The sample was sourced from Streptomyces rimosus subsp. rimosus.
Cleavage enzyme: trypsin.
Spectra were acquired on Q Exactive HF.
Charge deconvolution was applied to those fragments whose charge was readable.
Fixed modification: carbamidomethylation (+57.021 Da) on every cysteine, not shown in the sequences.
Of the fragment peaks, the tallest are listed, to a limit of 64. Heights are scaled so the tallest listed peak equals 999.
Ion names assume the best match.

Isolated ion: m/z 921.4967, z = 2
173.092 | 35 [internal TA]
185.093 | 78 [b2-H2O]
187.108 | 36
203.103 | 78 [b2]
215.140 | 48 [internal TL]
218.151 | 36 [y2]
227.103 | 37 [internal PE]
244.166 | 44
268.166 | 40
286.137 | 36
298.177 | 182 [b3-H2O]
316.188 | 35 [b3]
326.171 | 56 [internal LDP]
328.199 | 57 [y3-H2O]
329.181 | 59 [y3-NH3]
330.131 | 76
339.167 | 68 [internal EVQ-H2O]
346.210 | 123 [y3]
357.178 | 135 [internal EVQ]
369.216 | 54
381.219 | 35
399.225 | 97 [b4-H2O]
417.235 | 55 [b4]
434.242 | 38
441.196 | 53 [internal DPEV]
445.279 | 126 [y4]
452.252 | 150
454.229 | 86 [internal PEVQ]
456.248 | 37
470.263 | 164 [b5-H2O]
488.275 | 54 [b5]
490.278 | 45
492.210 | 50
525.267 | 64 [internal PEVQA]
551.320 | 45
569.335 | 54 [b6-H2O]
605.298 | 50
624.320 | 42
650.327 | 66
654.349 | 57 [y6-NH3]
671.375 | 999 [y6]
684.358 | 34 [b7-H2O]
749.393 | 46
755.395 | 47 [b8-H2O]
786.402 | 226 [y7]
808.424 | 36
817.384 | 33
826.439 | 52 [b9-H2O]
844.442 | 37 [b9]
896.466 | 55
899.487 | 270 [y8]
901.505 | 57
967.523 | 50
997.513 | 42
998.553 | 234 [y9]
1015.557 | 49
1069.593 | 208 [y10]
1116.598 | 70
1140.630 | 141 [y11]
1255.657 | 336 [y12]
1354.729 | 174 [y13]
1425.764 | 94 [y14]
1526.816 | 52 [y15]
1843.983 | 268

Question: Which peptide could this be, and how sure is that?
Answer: {"TTLTAVDAAVLDPEVQAK": 0.99}

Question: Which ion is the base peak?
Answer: m/z: 671.375 | Ion: y6 | Description: the last 6 residues (PEVQAK), charge 1+

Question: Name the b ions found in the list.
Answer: b2, b3, b4, b5 and b9.

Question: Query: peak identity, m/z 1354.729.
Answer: The identity of the m/z 1354.729 peak is y13: the last 13 residues (VDAAVLDPEVQAK), charge 1+.